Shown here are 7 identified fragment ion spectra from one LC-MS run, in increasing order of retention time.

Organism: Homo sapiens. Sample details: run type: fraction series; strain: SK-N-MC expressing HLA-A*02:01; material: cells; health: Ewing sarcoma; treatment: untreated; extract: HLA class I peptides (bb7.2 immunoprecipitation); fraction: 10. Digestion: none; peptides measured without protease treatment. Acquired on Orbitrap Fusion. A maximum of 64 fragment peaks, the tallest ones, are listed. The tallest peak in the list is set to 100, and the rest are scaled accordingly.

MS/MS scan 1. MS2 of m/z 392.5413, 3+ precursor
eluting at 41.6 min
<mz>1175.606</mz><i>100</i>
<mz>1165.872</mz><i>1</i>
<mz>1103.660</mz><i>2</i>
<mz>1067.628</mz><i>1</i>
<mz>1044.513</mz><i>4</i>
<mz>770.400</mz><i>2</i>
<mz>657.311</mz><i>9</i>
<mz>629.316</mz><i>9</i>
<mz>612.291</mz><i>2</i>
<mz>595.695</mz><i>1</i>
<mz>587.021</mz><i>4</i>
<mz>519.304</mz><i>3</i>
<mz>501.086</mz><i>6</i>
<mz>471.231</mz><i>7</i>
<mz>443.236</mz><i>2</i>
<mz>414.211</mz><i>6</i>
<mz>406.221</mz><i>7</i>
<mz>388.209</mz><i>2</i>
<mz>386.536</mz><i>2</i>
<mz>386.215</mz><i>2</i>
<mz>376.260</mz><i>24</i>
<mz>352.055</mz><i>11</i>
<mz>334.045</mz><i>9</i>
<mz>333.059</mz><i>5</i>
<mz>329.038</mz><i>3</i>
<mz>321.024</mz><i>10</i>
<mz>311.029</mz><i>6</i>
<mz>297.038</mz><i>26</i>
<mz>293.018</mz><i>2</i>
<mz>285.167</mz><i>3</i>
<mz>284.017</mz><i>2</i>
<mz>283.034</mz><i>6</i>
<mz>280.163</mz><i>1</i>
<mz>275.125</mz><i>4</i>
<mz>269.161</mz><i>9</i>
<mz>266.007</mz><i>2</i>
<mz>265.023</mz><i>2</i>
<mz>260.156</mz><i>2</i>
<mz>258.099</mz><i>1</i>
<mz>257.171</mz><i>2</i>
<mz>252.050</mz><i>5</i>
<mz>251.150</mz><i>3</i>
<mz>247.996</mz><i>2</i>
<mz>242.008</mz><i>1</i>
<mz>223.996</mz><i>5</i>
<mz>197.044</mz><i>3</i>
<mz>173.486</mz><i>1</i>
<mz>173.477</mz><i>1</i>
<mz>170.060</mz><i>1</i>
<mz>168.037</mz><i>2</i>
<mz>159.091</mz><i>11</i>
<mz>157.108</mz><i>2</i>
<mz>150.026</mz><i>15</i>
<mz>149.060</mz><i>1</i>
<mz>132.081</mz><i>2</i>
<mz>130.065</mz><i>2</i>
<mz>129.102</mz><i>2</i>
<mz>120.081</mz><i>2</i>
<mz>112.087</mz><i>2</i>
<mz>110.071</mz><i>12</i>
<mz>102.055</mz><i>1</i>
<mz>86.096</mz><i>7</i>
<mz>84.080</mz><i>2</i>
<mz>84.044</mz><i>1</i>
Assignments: {"269.16": "y2", "406.22": "y3", "519.30": "y4", "260.16": "y4(2+)", "285.17": "b2", "414.21": "b3", "471.23": "b4", "657.31": "b5", "770.40": "b6", "1044.51": "b8", "251.15": "y2-H2O", "388.21": "y3-H2O", "257.17": "a2", "386.22": "a3", "443.24": "a4", "629.32": "a5", "386.54": "prec-H2O(3+)", "1175.61": "prec", "84.04": "imm E-H2O", "86.10": "imm L/I", "102.06": "imm E", "110.07": "imm H", "112.09": "imm R-NH3", "159.09": "imm W"}
Call: RQEGWIHHL
Est. probability: 99%
Share of listed intensity explained: 53%; Bonds covered: 7 of 8; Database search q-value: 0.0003; Order not shown by the fragments: R1-Q2

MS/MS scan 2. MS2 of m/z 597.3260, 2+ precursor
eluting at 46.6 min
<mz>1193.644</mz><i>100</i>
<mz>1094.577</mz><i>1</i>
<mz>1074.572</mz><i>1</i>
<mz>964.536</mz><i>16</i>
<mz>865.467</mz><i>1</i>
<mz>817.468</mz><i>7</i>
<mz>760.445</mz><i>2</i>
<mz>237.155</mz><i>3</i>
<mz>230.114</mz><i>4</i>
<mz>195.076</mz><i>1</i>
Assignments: {"760.45": "y7", "817.47": "y8", "964.54": "y9", "230.11": "b2", "1193.64": "prec"}
Call: TQFGGKRPFGV
Est. probability: 90%
Share of listed intensity explained: 94%; Bonds covered: 3 of 10; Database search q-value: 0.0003; Order not shown by the fragments: T1-Q2, G5-V11

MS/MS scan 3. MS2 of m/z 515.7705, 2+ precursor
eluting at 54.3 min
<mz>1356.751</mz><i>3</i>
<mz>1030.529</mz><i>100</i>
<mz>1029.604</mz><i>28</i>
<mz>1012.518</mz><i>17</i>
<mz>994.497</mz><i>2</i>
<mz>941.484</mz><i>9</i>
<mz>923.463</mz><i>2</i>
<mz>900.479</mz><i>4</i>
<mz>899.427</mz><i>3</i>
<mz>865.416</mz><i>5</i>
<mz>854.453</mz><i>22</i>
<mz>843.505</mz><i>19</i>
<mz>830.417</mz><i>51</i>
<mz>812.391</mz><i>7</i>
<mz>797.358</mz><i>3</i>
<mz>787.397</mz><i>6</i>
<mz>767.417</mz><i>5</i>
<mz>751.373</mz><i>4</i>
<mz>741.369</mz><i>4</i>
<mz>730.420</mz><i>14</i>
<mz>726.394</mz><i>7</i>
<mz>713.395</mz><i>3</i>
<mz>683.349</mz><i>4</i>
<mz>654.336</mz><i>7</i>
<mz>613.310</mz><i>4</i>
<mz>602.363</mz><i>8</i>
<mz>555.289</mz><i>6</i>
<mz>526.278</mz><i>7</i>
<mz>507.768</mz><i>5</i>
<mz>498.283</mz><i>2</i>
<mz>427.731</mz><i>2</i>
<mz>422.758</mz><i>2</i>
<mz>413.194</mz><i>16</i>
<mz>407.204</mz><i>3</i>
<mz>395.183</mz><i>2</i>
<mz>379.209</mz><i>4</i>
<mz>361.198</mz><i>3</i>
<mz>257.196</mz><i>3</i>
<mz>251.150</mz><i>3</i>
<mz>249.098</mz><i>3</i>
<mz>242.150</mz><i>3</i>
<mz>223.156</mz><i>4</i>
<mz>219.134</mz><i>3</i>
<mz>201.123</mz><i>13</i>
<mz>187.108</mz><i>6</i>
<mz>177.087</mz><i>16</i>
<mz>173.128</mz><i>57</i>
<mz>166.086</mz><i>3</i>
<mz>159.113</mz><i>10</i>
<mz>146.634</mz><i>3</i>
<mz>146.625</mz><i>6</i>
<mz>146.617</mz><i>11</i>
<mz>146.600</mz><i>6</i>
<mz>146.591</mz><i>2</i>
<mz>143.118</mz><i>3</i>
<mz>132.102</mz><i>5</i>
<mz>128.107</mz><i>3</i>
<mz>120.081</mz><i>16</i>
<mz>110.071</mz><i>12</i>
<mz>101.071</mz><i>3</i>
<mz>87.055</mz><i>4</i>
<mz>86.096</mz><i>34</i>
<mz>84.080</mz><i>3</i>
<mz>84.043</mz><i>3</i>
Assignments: {"177.09": "y2", "555.29": "y5", "683.35": "y6", "830.42": "y7", "201.12": "b2", "613.31": "b5", "726.39": "b6", "854.45": "b7", "427.73": "b7(2+)", "941.48": "b8", "173.13": "a2", "1030.53": "prec", "223.16": "internal HI-CO", "242.15": "internal IQ", "251.15": "internal HI", "379.21": "internal QHI", "413.19": "internal FQH", "526.28": "internal IFQH", "84.04": "imm Q-NH3", "86.10": "imm L/I", "101.07": "imm Q", "110.07": "imm H", "120.08": "imm F"}
Call: SIFQHIQSA
Est. probability: 99%
Share of listed intensity explained: 63%; Bonds covered: 7 of 8; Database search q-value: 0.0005; Order not shown by the fragments: S1-I2

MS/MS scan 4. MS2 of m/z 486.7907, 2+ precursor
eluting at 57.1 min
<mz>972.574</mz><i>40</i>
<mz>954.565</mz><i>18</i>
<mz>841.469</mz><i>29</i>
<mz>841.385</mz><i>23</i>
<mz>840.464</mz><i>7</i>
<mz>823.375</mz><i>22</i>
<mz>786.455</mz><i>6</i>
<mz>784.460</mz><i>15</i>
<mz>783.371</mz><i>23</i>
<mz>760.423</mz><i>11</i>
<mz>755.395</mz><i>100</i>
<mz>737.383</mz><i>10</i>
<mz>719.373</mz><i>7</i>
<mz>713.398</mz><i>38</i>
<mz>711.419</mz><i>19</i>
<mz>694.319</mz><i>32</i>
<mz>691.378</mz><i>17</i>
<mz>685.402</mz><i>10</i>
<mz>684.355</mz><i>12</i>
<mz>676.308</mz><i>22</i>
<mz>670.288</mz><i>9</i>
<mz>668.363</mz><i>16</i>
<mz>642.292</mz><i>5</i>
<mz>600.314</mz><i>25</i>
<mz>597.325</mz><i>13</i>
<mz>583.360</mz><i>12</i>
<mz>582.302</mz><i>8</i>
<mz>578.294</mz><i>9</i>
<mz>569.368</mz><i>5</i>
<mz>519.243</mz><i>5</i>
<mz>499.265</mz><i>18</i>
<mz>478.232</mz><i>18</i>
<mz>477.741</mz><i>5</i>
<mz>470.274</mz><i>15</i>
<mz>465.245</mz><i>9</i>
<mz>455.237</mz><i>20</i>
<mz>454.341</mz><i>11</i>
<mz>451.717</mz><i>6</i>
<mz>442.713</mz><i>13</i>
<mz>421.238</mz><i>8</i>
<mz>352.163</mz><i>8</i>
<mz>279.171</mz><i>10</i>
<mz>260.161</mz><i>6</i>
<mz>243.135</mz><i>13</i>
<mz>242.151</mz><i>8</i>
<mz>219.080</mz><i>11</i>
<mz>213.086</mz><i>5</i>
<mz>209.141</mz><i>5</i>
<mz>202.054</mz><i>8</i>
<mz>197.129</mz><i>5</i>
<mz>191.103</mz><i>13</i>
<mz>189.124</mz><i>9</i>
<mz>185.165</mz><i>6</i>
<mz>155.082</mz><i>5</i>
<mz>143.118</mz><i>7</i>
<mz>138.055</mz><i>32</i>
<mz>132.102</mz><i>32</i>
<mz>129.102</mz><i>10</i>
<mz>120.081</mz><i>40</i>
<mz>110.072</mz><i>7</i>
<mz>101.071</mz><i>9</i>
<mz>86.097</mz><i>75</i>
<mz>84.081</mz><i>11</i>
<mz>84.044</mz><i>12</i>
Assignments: {"132.10": "y1", "189.12": "y2", "519.24": "y5", "454.34": "b4", "569.37": "b5", "784.46": "b7", "972.57": "prec", "84.04": "imm Q-NH3", "84.08": "imm K-NH3", "86.10": "imm L/I", "101.07": "imm Q"}
Call: KLLVDSQGL
Est. probability: 95%
Share of listed intensity explained: 22%; Bonds covered: 4 of 8; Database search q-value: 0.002; Order not shown by the fragments: K1-V4, S6-Q7

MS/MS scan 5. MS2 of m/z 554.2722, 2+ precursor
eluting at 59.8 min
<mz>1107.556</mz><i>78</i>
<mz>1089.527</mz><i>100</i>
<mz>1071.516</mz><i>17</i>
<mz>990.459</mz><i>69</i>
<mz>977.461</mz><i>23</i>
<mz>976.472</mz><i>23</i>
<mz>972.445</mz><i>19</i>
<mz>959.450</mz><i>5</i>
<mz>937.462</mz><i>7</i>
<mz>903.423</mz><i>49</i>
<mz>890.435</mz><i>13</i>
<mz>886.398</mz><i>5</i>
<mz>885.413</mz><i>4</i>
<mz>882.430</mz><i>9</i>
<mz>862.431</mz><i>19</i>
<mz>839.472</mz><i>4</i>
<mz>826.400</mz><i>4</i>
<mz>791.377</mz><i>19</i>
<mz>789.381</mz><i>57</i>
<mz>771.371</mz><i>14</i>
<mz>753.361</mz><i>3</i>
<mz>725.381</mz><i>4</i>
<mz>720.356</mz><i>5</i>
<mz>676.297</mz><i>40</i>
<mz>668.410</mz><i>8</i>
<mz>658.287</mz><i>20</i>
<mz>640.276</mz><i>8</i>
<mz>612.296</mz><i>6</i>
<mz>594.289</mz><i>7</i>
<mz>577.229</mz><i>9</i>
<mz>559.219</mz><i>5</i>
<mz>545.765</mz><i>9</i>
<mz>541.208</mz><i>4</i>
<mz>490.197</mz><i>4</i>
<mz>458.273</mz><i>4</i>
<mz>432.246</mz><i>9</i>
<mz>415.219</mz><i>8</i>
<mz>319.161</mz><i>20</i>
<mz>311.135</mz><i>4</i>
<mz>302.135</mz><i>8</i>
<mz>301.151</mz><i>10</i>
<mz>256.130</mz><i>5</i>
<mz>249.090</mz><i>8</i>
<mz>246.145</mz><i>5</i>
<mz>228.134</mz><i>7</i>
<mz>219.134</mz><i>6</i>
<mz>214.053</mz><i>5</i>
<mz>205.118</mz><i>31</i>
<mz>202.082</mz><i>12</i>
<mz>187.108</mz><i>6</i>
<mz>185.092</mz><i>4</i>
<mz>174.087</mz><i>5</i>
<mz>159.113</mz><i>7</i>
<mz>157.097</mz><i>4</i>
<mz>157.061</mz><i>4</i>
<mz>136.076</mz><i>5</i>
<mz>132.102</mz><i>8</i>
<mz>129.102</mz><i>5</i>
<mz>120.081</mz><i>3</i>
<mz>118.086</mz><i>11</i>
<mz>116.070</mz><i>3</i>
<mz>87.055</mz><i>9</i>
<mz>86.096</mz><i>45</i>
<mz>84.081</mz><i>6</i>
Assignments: {"118.09": "y1", "205.12": "y2", "319.16": "y3", "432.25": "y4", "249.09": "b2", "490.20": "b5", "577.23": "b6", "676.30": "b7", "789.38": "b8", "903.42": "b9", "990.46": "b10", "187.11": "y2-H2O", "301.15": "y3-H2O", "302.14": "y3-NH3", "415.22": "y4-NH3", "185.09": "b2-CH4SO", "559.22": "b6-H2O", "612.30": "b7-CH4SO", "658.29": "b7-H2O", "725.38": "b8-CH4SO", "771.37": "b8-H2O", "885.41": "b9-H2O", "886.40": "b9-NH3", "972.45": "b10-H2O", "174.09": "internal NS-CO", "202.08": "internal NS", "228.13": "internal IN", "86.10": "imm L/I", "87.06": "imm N"}
Call: TM(ox)GPSSVINSV
Est. probability: 99%
Share of listed intensity explained: 53%; Bonds covered: 7 of 10; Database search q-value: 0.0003; Order not shown by the fragments: T1-M2, G3-S5

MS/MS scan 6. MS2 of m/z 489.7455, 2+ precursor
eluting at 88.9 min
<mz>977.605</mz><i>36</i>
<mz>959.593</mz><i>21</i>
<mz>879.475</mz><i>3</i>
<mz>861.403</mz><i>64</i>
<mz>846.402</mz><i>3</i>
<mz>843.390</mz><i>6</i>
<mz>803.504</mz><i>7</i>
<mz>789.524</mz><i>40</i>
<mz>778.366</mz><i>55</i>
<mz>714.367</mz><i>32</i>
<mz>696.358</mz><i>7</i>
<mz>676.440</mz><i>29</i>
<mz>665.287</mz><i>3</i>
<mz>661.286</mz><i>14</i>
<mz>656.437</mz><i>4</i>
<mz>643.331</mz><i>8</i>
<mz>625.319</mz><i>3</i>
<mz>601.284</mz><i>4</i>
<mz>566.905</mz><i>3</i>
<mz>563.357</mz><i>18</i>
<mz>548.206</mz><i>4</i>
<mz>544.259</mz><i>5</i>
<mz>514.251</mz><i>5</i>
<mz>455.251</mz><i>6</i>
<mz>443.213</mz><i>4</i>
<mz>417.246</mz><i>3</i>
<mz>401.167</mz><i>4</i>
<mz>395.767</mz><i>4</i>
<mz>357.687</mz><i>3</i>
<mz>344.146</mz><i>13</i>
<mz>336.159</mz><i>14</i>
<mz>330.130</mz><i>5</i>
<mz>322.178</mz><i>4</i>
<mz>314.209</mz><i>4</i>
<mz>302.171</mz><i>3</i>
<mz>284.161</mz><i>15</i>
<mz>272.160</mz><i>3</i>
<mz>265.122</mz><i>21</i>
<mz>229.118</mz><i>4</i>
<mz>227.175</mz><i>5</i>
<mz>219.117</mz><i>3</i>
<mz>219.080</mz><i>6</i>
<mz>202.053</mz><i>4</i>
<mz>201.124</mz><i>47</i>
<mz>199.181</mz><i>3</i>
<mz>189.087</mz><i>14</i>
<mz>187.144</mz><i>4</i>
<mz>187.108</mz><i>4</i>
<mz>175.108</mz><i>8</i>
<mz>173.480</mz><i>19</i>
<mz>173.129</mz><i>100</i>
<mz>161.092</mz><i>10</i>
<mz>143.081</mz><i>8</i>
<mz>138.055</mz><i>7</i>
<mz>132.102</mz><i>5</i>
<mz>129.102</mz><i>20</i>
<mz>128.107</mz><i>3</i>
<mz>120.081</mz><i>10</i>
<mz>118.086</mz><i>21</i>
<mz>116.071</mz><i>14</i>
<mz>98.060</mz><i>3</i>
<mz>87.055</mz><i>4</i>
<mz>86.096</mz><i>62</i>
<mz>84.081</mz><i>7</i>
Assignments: {"118.09": "y1", "265.12": "y2", "336.16": "y3", "665.29": "y6", "778.37": "y7", "201.12": "b2", "314.21": "b3", "544.26": "b5", "643.33": "b6", "714.37": "b7", "861.40": "b8", "272.16": "y3-CH4SO", "601.28": "y6-CH4SO", "625.32": "b6-H2O", "696.36": "b7-H2O", "843.39": "b8-H2O", "173.13": "a2", "199.18": "internal IL-CO", "219.08": "internal AM(ox)", "227.18": "internal IL", "229.12": "internal LD", "330.13": "internal DDV", "344.15": "internal LDD", "401.17": "internal DDVA", "443.21": "internal LDDV", "86.10": "imm L/I"}
Call: SILDDVAM(ox)V
Est. probability: 99%
Share of listed intensity explained: 58%; Bonds covered: 6 of 8; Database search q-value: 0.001; Order not shown by the fragments: S1-I2
Likely interfering peptide: STLIKLFGV [z=2] - y2 175.11, b2 189.09, b3 302.17, y3 322.18, y5 563.36, b6 656.44, y6 676.44, y7 789.52, b7 803.50

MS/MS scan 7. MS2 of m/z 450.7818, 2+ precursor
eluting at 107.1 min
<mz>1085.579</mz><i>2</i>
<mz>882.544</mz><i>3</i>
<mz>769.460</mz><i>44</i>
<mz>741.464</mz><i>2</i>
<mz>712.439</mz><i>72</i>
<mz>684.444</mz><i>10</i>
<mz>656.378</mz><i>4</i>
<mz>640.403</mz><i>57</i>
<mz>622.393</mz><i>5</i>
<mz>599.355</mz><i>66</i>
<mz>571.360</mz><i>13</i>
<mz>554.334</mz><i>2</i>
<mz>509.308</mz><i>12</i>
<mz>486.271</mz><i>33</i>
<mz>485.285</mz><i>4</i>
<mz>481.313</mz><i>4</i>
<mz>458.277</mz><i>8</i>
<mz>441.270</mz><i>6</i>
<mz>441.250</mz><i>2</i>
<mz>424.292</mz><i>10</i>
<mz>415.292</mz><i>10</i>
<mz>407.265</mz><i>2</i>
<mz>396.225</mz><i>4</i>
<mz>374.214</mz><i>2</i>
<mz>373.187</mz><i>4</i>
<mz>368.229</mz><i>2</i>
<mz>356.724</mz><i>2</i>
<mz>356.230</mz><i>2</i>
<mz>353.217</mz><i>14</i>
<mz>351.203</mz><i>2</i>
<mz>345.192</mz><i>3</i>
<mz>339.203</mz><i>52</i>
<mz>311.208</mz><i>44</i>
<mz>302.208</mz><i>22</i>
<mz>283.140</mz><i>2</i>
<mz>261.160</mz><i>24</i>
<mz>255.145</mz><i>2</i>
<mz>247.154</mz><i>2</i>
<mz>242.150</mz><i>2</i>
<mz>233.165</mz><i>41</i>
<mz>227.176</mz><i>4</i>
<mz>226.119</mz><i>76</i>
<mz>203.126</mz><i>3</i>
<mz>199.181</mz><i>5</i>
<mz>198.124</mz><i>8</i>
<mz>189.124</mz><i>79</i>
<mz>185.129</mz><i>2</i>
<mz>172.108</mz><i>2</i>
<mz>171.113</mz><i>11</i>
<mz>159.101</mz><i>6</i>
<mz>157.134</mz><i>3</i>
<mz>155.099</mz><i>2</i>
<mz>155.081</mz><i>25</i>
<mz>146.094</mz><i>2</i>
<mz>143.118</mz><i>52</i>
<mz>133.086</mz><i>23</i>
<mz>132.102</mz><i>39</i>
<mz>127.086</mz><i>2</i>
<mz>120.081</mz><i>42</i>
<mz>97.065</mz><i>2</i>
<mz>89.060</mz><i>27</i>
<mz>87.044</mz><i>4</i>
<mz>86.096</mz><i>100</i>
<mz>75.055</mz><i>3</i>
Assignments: {"132.10": "y1", "189.12": "y2", "302.21": "y3", "415.29": "y4", "640.40": "y7", "261.16": "b2", "486.27": "b5", "599.36": "b6", "712.44": "b7", "769.46": "b8", "171.11": "y2-H2O", "233.17": "a2", "458.28": "a5", "571.36": "a6", "684.44": "a7", "741.46": "a8", "127.09": "internal PG-CO", "155.08": "internal PG", "157.13": "internal AI-CO", "185.13": "internal AI", "199.18": "internal II-CO", "226.12": "internal PGA", "227.18": "internal II", "242.15": "internal GAI", "339.20": "internal LPGA", "509.31": "internal PGAIIG", "86.10": "imm L/I", "120.08": "imm F"}
Call: FLPGAIIGI
Est. probability: 99%
Share of listed intensity explained: 77%; Bonds covered: 5 of 8; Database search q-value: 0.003; Order not shown by the fragments: F1-L2, P3-A5